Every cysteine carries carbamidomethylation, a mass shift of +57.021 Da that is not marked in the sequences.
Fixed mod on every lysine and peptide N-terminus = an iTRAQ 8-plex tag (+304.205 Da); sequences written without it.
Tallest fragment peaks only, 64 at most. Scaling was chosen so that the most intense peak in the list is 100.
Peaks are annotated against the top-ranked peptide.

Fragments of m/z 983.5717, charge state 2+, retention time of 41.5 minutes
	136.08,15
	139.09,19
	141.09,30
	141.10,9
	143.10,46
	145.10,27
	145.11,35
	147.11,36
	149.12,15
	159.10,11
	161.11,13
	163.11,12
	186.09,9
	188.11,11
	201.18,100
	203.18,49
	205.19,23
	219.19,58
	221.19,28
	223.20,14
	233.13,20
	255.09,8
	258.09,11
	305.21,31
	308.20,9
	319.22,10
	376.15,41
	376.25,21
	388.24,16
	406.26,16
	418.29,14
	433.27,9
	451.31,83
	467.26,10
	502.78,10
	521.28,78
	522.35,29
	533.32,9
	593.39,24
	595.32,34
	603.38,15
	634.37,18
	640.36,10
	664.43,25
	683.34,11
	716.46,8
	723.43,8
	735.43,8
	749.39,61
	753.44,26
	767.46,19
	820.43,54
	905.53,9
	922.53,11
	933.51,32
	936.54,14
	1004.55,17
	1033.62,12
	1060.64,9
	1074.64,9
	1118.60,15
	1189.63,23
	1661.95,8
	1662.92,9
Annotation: 451.31 = y1; 522.35 = y2; 593.39 = y3; 664.43 = y4; 1033.62 = y8; 723.43 = y12(2+); 406.26 = b1; 521.28 = b2; 634.37 = b3; 749.39 = b4; 820.43 = b5; 933.51 = b6; 1004.55 = b7; 1118.60 = b8; 1189.63 = b9; 905.53 = a6; 305.21 = whole tag
Plausible peptides:
1) TDLDAIANAIAAAK (secure)
Formula: C72[13C]14H148N22[15N]2O27 | Intensity explained: 36% | Bond coverage: 13 of 13 | Species: Microcystis aeruginosa | Observed mass: 1965.129 Da | Specificity: one end was not made by the enzyme | Order not fixed by the main ion series: none

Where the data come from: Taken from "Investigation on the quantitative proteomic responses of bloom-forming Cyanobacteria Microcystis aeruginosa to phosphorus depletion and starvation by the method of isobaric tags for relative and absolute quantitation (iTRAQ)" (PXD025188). The sample was prepared from Microcystis aeruginosa. The sample: strain: FACHB-905; material: cells; medium: BG-11 with varied phosphorus; time: 7 days; mixed conditions: phosphorus 5.4 mg/L (2 replicates), 0.054 mg/L (3 replicates), 0 mg/L (3 replicates); fraction: SCX fraction 5. The protein sample was treated with trypsin for digestion. The instrument in this experiment was Q Exactive HF; ions were fragmented by HCD.